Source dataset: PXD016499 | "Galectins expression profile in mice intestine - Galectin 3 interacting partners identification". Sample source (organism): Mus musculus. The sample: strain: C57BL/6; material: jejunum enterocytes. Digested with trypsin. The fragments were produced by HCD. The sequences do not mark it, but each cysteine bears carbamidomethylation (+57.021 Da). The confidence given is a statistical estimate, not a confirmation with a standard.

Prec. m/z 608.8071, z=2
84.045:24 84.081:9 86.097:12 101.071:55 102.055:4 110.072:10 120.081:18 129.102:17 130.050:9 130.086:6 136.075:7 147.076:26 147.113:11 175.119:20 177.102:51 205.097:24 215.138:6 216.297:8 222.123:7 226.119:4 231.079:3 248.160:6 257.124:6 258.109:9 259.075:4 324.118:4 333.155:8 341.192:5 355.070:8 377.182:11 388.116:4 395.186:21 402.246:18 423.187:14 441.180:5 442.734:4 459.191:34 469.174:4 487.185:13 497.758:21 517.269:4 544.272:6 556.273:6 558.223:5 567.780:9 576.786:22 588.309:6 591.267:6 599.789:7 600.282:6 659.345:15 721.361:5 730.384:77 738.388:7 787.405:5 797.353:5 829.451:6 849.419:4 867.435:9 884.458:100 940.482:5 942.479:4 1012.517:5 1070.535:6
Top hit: GFQPSRPTAQQ
Confidence: 0.99
Other contenders: none
Modified residues: none
Calculated mass: 1215.5996 Da
Error: +0.0 ppm
Share of listed intensity explained: 46%
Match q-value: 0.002
Source protein: Coatomer subunit beta' (Copb2, O55029)
Location: 841-851
Protein's organism: Mus musculus
Stretches of unproven order: G1-F2, S5-R6, P7-A9
Ions assigned: 147.076 [y1]; 544.272 [y5]; 787.405 [y7]; 884.458 [y8]; 442.734 [y8^2]; 1012.517 [y9]; 205.097 [b2]; 333.155 [b3]; 942.479 [b9]; 1070.535 [b10]; 130.050 [y1-17]; 257.124 [y2-18]; 258.109 [y2-17]; 867.435 [y8-17]; 497.758 [y9-18^2]; 177.102 [a2]; 341.192 [int PSR]; 84.045 [imm Q-17]; 101.071 [imm Q]; 120.081 [imm F]